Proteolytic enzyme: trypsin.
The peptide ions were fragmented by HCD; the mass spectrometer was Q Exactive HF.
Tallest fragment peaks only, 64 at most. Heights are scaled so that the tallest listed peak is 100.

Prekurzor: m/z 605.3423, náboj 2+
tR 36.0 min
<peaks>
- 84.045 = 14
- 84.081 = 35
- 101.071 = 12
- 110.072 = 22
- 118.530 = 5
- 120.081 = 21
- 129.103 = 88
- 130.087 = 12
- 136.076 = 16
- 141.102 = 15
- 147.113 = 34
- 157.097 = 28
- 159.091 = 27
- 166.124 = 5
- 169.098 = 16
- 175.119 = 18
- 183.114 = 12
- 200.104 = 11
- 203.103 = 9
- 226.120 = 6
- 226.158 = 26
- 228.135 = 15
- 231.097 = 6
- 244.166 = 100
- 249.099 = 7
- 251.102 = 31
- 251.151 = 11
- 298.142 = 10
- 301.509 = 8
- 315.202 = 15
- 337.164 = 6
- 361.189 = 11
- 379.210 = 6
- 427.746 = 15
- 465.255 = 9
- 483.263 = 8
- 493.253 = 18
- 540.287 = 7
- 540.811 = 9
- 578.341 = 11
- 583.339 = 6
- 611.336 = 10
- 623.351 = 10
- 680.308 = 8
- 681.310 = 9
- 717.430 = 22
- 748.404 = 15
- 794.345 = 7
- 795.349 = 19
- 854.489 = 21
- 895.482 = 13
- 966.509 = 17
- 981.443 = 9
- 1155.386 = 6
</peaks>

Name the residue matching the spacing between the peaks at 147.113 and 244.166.
The gap comes to 97.053. The residue that fits is proline (P), residue mass 97.053.

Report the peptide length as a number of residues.
12 amino acid residues.

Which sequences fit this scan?
GVAQHIAAFAPK
Confidence: 99%

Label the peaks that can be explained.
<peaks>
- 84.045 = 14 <immonium Q-NH3>
- 84.081 = 35 <immonium K-NH3>
- 101.071 = 12 <immonium Q>
- 110.072 = 22 <immonium H>
- 118.530 = 5 <?>
- 120.081 = 21 <immonium F>
- 129.103 = 88 <a2>
- 130.087 = 12 <y1-NH3>
- 136.076 = 16 <?>
- 141.102 = 15 <internal-AP-CO>
- 147.113 = 34 <y1>
- 157.097 = 28 <b2>
- 159.091 = 27 <?>
- 166.124 = 5 <?>
- 169.098 = 16 <internal-AP>
- 175.119 = 18 <?>
- 183.114 = 12 <?>
- 200.104 = 11 <internal-AQ>
- 203.103 = 9 <?>
- 226.120 = 6 <?>
- 226.158 = 26 <?>
- 228.135 = 15 <b3>
- 231.097 = 6 <?>
- 244.166 = 100 <y2>
- 249.099 = 7 <?>
- 251.102 = 31 <?>
- 251.151 = 11 <internal-HI>
- 298.142 = 10 <?>
- 301.509 = 8 <?>
- 315.202 = 15 <y3>
- 337.164 = 6 <internal-AQH>
- 361.189 = 11 <internal-AAFA>
- 379.210 = 6 <internal-QHI>
- 427.746 = 15 <y8^2>
- 465.255 = 9 <a5>
- 483.263 = 8 <y9-NH3^2>
- 493.253 = 18 <b5>
- 540.287 = 7 <?>
- 540.811 = 9 <?>
- 578.341 = 11 <?>
- 583.339 = 6 <?>
- 611.336 = 10 <?>
- 623.351 = 10 <?>
- 680.308 = 8 <?>
- 681.310 = 9 <?>
- 717.430 = 22 <y7>
- 748.404 = 15 <b8>
- 794.345 = 7 <?>
- 795.349 = 19 <?>
- 854.489 = 21 <y8>
- 895.482 = 13 <b9>
- 966.509 = 17 <b10>
- 981.443 = 9 <?>
- 1155.386 = 6 <?>
</peaks>